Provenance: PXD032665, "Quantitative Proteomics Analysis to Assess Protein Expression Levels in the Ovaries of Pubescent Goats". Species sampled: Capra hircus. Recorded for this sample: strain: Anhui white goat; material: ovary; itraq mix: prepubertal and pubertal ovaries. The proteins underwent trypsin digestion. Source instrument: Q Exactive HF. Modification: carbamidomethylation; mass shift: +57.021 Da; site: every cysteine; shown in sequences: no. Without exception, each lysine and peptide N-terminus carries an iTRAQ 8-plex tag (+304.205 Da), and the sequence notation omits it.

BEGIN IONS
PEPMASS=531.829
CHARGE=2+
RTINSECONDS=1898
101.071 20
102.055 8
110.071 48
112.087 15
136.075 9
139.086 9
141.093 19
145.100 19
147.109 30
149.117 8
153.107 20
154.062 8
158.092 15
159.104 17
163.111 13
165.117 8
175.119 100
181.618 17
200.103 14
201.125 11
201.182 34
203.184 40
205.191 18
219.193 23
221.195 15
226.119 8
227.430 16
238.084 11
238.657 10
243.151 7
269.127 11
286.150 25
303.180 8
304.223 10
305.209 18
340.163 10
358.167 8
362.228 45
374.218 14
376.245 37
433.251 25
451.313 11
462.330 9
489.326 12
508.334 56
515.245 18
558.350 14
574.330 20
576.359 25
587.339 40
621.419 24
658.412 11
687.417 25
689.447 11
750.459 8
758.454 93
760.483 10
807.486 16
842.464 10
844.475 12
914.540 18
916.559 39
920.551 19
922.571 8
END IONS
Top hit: ALSLAQR, 80% / ALSIAQR, 20%
These differ only by I and L, which have the same mass.
Labelled peaks (top candidate): {"175.119": "y(1)", "376.245": "b(1)", "576.359": "b(3)", "286.150": "y(2)-NH3", "687.417": "y(6)", "574.330": "y(5)", "101.071": "imm. Q", "305.209": "tag ion", "112.087": "imm. R-NH3", "158.092": "y(1)-NH3", "558.350": "b(3)-H2O", "374.218": "y(3)", "489.326": "b(2)", "689.447": "b(4)", "760.483": "b(5)", "303.180": "y(2)"}